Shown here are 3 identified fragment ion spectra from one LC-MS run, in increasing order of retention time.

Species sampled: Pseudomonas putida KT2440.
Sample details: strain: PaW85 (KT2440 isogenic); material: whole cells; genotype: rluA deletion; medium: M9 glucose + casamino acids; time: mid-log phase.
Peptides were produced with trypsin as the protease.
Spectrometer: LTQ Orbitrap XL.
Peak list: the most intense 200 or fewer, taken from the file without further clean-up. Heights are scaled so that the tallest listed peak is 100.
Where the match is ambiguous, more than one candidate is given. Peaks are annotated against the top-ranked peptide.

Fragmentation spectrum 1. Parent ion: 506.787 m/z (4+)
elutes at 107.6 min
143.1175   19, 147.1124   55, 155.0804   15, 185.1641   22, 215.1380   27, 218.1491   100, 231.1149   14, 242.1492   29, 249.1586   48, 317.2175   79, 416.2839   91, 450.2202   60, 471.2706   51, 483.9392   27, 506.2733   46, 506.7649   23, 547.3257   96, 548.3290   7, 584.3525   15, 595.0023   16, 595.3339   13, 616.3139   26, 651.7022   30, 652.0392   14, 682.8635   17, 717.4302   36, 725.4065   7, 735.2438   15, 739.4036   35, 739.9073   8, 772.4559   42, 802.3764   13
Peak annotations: y1 at 147.1124 | y2 at 218.1491 | y3 at 317.2175 | y4 at 416.2839 | y5 at 547.3257 | y7 at 717.4302 | y16 3+ at 595.0023 | y18 3+ at 651.7022 | b3 at 242.1492 | b13 2+ at 682.8635 | b14 2+ at 739.4036 | MV internal at 231.1149 | y5 M+1 at 548.3290 | y16 3+ M+1 at 595.3339 | y18 3+ M+1 at 652.0392 | b14 2+ M+1 at 739.9073
Candidates:
1. AGIVHRLDKDTTGLMVVAK (prob. 0.99)
Formula: C88H154N26O26S
Backbone bonds with an ion: 9 of 18
Organism: Pseudomonas putida
Precursor neutral mass: 2023.119 Da

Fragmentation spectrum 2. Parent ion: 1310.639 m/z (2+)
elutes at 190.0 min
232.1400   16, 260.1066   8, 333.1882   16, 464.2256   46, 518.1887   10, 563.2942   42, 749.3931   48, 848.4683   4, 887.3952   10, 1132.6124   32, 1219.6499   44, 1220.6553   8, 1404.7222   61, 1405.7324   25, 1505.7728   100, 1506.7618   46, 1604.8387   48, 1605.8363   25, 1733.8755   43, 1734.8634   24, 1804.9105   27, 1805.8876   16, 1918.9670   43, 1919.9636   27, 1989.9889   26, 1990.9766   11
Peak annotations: y2 at 232.1400 | y3 at 333.1882 | y4 at 464.2256 | y5 at 563.2942 | y7 at 749.3931 | y8 at 848.4683 | y12 at 1132.6124 | y13 at 1219.6499 | y15 at 1404.7222 | y16 at 1505.7728 | y17 at 1604.8387 | y18 at 1733.8755 | y19 at 1804.9105 | y20 at 1918.9670 | y21 at 1989.9889 | b2 at 260.1066 | b4 at 518.1887 | b8 at 887.3952 | y13 M+1 at 1220.6553 | y15 M+1 at 1405.7324 | y17 M+1 at 1605.8363 | y20 M+1 at 1919.9636 | y21 M+1 at 1990.9766
Candidates:
1. MQEELANAEVTGQSGGGLVSVVMTGR (prob. 0.99)
Formula: C107H182N32O40S2
Backbone bonds with an ion: 17 of 25
Organism: Pseudomonas putida
Precursor neutral mass: 2619.263 Da

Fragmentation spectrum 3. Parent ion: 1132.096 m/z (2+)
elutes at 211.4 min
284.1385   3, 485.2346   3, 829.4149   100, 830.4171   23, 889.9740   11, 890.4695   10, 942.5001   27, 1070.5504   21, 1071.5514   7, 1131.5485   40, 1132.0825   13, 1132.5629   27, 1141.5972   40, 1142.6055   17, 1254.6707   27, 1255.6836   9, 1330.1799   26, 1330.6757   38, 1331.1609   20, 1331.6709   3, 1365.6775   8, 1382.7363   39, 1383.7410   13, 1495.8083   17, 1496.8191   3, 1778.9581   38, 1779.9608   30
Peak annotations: y8 at 829.4149 | y9 at 942.5001 | y10 at 1070.5504 | y11 at 1141.5972 | y12 at 1254.6707 | y13 at 1382.7363 | y14 at 1495.8083 | y16 at 1778.9581 | y16 2+ at 889.9740 | b5 at 485.2346 | PW internal at 284.1385 | y8 M+1 at 830.4171 | y16 2+ M+1 at 890.4695 | y10 M+1 at 1071.5514 | y11 M+1 at 1142.6055 | y12 M+1 at 1255.6836 | y13 M+1 at 1383.7410 | y14 M+1 at 1496.8191 | y16 M+1 at 1779.9608
Candidates:
1. IEGNAPWLQLAQLPASEAAQR (prob. 0.90)
Formula: C100H159N29O31
Backbone bonds with an ion: 8 of 20
Organism: Pseudomonas putida
Precursor neutral mass: 2262.177 Da